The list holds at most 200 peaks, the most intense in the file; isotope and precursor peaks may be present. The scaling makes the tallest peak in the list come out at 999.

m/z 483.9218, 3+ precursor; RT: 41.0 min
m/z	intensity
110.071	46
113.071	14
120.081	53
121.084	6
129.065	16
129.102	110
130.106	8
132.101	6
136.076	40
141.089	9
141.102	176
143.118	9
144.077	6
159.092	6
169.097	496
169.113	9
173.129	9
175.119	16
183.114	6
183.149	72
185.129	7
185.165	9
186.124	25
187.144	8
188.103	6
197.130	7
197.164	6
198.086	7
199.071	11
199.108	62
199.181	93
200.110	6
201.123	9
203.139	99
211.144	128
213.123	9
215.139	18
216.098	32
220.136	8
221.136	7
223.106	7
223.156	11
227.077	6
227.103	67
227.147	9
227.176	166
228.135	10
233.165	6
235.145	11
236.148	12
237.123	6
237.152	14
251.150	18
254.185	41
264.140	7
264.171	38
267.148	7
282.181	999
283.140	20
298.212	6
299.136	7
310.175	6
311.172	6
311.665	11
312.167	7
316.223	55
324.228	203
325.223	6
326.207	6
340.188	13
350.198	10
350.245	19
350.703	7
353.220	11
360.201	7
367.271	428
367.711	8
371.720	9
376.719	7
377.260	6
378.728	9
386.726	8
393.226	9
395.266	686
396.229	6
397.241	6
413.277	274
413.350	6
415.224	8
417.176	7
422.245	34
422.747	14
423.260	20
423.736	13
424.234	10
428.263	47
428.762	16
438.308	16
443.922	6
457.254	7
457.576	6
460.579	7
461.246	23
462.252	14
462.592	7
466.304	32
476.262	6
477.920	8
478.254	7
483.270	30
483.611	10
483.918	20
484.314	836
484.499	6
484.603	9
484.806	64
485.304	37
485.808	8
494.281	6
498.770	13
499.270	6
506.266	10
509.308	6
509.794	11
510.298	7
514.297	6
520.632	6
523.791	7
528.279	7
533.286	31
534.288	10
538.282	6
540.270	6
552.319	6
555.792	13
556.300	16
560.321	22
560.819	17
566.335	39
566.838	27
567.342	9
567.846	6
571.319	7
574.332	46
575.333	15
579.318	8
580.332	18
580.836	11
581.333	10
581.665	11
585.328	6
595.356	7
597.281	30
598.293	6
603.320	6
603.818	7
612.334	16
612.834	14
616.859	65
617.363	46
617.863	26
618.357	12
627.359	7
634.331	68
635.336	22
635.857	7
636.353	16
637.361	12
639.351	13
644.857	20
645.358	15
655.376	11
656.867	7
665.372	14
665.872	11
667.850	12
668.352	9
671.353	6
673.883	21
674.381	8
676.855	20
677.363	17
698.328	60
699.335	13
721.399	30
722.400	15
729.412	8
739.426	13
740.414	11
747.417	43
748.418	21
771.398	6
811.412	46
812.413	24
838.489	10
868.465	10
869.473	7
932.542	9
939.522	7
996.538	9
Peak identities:
175.119 y1
393.226 y3
597.281 y5
698.328 y6
811.412 y7
939.522 y8
996.538 y9
498.770 y9^2
555.792 y10^2
612.334 y11^2
676.855 y12^2
227.103 b2
340.188 b3
639.351 b6
376.719 b7^2
476.262 y4-64
533.286 y5-64
634.331 y6-64
747.417 y7-64
461.246 y8-18^2
523.791 y10-64^2
580.332 y11-64^2
603.320 y11-18^2
603.818 y11-17^2
644.857 y12-64^2
667.850 y12-18^2
311.172 b6-18^2
311.665 b6-17^2
367.711 b7-18^2
199.108 a2
462.592 parent-64^3
477.920 parent-18^3
120.081 imm. F
121.084 imm. F isotope
200.110 a2 isotope
312.167 b6-17^2 isotope
478.254 parent-18^3 isotope
499.270 y9^2 isotope
534.288 y5-64 isotope
580.836 y11-64^2 isotope
581.333 y11-64^2 2nd isotope
612.834 y11^2 isotope
635.336 y6-64 isotope
645.358 y12-64^2 isotope
668.352 y12-18^2 isotope
677.363 y12^2 isotope
699.335 y6 isotope
748.418 y7-64 isotope
812.413 y7 isotope
Candidates, best first:
1. PELNGKLTGM[+15.9949]AFR - 0.90
Mods: oxidation on M10
Elemental formula: C63H104N18O19S
Backbone bonds with an ion: 10 of 12
Order not fixed by the main ion series: G9-M10, A11-F12

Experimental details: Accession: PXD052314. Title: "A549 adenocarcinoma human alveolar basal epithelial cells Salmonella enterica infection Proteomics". The study covers Escherichia coli and Homo sapiens. Sample conditions: strain: A549; material: cells. No protease was used to prepare these peptides. The peptide ions were fragmented by HCD; the mass spectrometer was Orbitrap Exploris 480.